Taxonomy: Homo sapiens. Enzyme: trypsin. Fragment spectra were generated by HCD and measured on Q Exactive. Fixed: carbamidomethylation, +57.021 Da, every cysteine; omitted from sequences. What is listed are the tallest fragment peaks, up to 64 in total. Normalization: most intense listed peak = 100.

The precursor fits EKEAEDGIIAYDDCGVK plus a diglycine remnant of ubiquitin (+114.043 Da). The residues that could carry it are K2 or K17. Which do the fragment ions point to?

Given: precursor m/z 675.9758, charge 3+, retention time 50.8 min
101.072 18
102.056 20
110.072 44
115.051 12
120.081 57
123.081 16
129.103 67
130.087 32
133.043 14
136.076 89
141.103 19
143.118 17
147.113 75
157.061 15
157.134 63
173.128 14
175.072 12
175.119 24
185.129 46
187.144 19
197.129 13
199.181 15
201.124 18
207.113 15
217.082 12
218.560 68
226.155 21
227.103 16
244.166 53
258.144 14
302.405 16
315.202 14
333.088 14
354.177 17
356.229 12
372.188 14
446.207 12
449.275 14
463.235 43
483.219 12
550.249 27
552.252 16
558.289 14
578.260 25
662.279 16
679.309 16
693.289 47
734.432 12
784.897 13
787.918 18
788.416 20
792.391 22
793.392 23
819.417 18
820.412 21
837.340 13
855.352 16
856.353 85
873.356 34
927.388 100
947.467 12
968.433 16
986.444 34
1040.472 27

Site: K2. Peptide: EK(+114.04)EAEDGIIAYDDCGVK. There is a fit between y1 at 147.113, y7 at 856.353 and y8 at 927.388 and K2, and none between y1 at 147.113, y7 at 856.353 and y8 at 927.388 and K17.

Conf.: 99%
Fragment assignments: 102.056 = a1 | 129.103 = y1-H2O | 130.087 = y1-NH3 | 133.043 = immonium C(cam) | 136.076 = immonium Y | 147.113 = y1 | 157.134 = internal-IA-CO | 185.129 = internal-IA | 333.088 = internal-DCG | 354.177 = b2-H2O | 372.188 = b2 | 446.207 = y4-NH3 | 463.235 = y4 | 483.219 = b3-H2O | 578.260 = y5 | 693.289 = y6 | 855.352 = b7-H2O | 856.353 = y7 | 873.356 = b7 | 927.388 = y8 | 968.433 = b8-H2O | 986.444 = b8 | 1040.472 = y9